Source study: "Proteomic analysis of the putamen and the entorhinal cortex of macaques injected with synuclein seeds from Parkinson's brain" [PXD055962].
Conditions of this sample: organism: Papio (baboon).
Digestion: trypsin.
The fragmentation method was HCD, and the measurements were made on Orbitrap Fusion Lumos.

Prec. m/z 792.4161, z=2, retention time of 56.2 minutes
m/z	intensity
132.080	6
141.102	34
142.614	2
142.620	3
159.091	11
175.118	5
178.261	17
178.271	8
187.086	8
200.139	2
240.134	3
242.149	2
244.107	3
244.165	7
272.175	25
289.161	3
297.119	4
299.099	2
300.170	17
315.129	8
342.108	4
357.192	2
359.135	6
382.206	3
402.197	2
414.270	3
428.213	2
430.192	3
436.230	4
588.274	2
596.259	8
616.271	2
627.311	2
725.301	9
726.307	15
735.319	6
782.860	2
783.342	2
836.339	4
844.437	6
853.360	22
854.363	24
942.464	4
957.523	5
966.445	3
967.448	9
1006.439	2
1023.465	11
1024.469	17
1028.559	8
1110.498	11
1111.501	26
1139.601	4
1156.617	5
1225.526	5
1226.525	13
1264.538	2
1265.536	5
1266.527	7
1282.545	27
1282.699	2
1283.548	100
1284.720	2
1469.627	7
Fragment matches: 244.17 -> y2, 414.27 -> y4, 844.44 -> y8, 957.52 -> y9, 1028.56 -> y10, 1156.62 -> y11, 315.13 -> b3, 428.21 -> b4, 627.31 -> b6, 1139.60 -> y11-NH3, 297.12 -> b3-H2O
Hits:
1. EANIQAIDSEVGLPK - 0.90
Formula: C68H114N18O25 | Monoisotopic mass: 1582.8203 Da | Precursor mass error: -1.6 ppm | Intensity explained: 9% | Backbone bonds with an ion: 7 of 14 | Source protein: non-specific serine/threonine protein kinase (SLK, A0A2I3LXY2) | Location: 511-525 | Neutral mass: 1582.818 Da | Residues the ladder does not order: E1-N3, D8-V11, G12-L13, P14-K15